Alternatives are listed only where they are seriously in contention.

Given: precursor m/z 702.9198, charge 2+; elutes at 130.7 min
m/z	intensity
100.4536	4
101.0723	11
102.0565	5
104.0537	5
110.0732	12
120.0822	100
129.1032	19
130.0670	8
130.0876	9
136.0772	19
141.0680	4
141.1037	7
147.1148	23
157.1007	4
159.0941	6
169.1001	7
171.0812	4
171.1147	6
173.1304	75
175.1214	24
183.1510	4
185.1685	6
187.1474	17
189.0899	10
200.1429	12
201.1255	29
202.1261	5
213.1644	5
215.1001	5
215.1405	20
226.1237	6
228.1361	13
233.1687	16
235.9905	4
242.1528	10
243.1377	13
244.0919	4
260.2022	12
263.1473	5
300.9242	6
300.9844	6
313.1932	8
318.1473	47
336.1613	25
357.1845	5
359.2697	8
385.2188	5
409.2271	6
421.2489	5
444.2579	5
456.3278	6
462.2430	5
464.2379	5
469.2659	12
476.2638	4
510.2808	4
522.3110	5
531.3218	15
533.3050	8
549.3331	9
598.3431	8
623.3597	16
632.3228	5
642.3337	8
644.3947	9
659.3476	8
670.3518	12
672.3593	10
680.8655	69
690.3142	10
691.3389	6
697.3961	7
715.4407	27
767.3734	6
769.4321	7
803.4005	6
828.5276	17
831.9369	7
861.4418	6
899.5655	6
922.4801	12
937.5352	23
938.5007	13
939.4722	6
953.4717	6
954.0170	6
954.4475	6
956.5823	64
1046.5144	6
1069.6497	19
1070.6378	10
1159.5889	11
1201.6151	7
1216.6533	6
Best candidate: TSFIGAIAIGDLVK 99%
Chemical formula: C65H109N15O19
Cleavages seen: 10 of 13
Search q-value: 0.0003
Precursor neutral mass: 1403.825 Da
Cleavage: one end was not made by the enzyme
Peaks accounted for:
120.08 immonium F
129.10 y1-H2O
130.09 y1-NH3
147.11 y1
171.08 b2-H2O
189.09 b2
242.15 internal IGA
318.15 b3-H2O
336.16 b3
359.27 y3
531.32 y5
644.39 y6
672.36 b7-H2O
715.44 y7
828.53 y8
899.57 y9
956.58 y10
1069.65 y11

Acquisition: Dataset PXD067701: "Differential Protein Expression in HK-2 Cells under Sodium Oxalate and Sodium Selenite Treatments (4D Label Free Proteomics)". Sample: Homo sapiens. Sample conditions: strain: HK-2; material: cells; treatment: sodium oxalate. Digestion enzyme: trypsin. Instrument: Q Exactive (fragmentation by HCD).